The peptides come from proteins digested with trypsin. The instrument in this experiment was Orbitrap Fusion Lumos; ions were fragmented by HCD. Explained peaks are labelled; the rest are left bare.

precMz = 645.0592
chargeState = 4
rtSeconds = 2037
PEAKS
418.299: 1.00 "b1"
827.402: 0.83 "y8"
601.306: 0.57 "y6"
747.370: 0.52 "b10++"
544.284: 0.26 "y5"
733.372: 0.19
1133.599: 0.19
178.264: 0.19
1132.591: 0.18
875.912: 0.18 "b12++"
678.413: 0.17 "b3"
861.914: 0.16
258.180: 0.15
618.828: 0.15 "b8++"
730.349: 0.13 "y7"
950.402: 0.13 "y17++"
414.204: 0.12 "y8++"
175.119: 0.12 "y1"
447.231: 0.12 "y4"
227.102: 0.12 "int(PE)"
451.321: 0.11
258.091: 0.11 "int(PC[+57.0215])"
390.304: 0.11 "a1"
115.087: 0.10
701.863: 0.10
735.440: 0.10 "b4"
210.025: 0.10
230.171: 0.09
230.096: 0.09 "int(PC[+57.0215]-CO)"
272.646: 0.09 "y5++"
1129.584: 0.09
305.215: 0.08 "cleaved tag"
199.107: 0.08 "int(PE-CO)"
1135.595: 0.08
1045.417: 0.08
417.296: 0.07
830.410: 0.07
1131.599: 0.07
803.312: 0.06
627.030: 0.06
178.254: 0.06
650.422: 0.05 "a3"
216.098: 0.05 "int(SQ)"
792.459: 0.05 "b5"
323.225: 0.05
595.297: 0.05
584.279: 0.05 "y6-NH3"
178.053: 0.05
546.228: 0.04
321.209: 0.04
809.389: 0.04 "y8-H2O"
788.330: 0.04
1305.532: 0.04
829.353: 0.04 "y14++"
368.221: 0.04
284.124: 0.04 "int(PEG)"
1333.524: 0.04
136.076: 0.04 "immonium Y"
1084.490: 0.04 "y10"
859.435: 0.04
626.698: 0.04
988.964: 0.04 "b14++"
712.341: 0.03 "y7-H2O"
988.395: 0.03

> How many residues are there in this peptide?
It contains 20 residues.

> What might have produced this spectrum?
[+304.2071]-LPYGGQC[+57.0215]RPC[+57.0215]PC[+57.0215]PEGPGSQR
Conf.: 99%

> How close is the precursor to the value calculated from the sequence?
With a calculated m/z of 645.0575, the error comes to +2.7 ppm.

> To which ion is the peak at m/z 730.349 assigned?
The m/z 730.349 peak is y7, meaning the last 7 residues (EGPGSQR), charge 1+.

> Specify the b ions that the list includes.
b1, b3, b4, b5, b8, b10, b12 and b14.

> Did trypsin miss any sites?
Zero.